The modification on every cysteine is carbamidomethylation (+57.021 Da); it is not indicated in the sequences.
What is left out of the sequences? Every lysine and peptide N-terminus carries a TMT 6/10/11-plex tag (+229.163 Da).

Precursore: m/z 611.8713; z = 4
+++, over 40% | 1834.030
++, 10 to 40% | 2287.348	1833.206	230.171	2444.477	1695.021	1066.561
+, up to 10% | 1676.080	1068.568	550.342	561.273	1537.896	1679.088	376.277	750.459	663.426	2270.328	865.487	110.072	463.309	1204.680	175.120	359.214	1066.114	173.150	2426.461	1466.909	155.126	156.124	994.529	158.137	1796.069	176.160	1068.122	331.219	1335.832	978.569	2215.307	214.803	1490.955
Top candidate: QEKQHKLDTVSSK (confidence 0.90)
Calculated monoisotopic mass: 2443.4570 Da
Precursor error: -0.4 ppm
Share of listed intensity explained: 26%
Bonds covered: 8 of 12
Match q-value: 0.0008
Protein match: DNA repair protein RAD50 (RAD50, Q92878)
Residues: 833-845
Taxon: Homo sapiens
Ions assigned:
imm H: 110.072
cleaved tag: 230.171
y1: 376.277
y2: 463.309
y3: 550.342
y5: 750.459
y6: 865.487
y7: 978.569
y8: 1335.832
b6: 1466.909
b8: 1695.021
b9: 1796.069
parent: 2444.477

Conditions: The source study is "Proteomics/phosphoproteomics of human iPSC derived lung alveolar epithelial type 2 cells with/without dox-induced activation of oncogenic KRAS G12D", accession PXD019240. Sampled organism(s): Homo sapiens. Conditions of this sample: strain: iPSC line with NKX2-1 GFP and SFTPC tdTomato reporters; material: iPSC-derived alveolar epithelial type 2 cells; genotype: doxycycline-inducible KRAS G12D in AAVS1; extract: whole proteome; tmt mix: doxycycline vs vehicle. enzyme=trypsin. The instrument in this experiment was Q Exactive HF-X. Fragment m/z values are singly charged equivalents where a charge could be assigned, and as recorded otherwise.